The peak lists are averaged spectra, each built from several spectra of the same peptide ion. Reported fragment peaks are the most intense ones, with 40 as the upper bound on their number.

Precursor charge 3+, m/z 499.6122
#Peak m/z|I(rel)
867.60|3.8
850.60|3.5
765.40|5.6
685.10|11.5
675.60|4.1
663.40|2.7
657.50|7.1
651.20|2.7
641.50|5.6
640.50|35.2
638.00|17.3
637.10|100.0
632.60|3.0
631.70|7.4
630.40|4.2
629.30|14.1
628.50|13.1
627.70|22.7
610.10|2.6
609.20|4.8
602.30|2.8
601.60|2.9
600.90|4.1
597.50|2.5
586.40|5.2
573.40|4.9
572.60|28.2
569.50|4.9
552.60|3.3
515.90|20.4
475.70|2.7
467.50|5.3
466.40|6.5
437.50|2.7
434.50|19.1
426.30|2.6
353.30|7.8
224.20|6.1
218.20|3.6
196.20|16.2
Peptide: Q[Gln->pyro-Glu]IEIYPIAGTRPR
ID confidence: 99%
Competing matches: nothing close
Modified residues: cyclisation to pyroglutamate on Q1
Elemental formula: C68H109N19O19
Bond coverage: 6 of 12
Protein: Anthranilate synthase component 1 (trpE, P00895)
Protein positions: 320-332
Labelled peaks:
ion	m/z
y11++	637.10
y6-NH3	640.50
y10++	572.60
y9++	515.90
y8++	434.50
y6	657.50
y6-NH3 isotope	641.50
y5	586.40
y8	867.60

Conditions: The sample under study is from Escherichia coli. Fragmented using CID. Low-resolution MS/MS; allow 0.5 m/z on fragment masses.